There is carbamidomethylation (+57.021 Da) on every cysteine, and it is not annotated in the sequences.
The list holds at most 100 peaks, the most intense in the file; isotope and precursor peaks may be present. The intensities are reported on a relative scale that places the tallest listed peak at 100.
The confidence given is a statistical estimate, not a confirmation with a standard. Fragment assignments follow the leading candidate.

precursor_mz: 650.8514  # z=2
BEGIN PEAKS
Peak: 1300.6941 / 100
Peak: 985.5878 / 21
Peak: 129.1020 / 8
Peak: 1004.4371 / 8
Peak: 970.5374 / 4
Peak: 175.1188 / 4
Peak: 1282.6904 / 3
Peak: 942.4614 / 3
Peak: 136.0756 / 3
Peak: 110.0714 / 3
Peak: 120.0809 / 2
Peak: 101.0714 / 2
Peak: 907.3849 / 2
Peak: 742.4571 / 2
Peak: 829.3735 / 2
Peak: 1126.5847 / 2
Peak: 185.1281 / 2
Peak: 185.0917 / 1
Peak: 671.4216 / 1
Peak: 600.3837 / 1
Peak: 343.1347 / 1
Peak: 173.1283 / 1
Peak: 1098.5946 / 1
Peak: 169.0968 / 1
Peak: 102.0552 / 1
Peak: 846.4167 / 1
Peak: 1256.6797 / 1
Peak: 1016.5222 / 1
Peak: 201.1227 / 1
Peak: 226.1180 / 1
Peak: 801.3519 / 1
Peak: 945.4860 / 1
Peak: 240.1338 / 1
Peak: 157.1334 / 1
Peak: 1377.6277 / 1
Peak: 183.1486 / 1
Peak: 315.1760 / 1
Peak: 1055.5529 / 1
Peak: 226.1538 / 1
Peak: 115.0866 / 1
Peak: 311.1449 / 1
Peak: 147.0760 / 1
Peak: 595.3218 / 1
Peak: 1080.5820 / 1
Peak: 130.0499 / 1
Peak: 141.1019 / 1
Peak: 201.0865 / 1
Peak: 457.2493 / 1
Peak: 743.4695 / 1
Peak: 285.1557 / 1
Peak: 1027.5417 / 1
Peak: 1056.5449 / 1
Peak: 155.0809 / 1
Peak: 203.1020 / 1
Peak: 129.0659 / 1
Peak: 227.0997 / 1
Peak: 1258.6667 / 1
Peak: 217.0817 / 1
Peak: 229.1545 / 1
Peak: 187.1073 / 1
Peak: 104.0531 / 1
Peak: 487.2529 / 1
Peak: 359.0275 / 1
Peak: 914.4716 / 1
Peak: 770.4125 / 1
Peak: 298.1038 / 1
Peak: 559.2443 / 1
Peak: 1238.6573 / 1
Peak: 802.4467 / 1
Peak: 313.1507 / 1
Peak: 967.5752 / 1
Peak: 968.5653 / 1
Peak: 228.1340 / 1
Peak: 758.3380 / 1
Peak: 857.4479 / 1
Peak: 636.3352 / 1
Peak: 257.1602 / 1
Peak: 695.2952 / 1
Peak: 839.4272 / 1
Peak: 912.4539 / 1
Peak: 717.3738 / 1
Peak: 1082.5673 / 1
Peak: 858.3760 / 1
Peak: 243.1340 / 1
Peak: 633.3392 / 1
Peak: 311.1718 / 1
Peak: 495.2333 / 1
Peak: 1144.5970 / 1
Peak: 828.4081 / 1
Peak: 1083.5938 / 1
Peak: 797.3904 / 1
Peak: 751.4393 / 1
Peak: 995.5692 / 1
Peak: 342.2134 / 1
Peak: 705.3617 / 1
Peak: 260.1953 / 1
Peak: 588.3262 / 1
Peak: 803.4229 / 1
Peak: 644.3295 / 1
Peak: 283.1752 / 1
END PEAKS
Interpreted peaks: y1 at 175.1188, y6 at 600.3837, y7 at 671.4216, y8 at 742.4571, y10 at 985.5878, b2 at 201.0865, b5 at 559.2443, b8 at 758.3380, b9 at 829.3735, b10 at 942.4614, b11 at 1055.5529, b12 at 1126.5847, y3-17 at 342.2134, y10-18 at 967.5752, y10-17 at 968.5653, y11-17 at 1083.5938, b3-18 at 298.1038, a10 at 914.4716, a12 at 1098.5946, precursor at 1300.6941
Call: (ac)-GTDSRAAGALLAR
ID confidence: 99%
Modifications: acetylation on the N-terminus | Error: -1.0 ppm | Bond coverage: 10 of 12 | From protein: Glutamate--cysteine ligase regulatory subunit (Gclm, O09172) | Location: 2-14 | Residues whose order the peaks leave open: G1-T2, S4-R5

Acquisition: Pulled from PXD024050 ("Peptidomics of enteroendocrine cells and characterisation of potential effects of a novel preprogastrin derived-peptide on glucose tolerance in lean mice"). Sample species: Mus musculus. Enzyme field: none; sample not digested. Run on Q Exactive.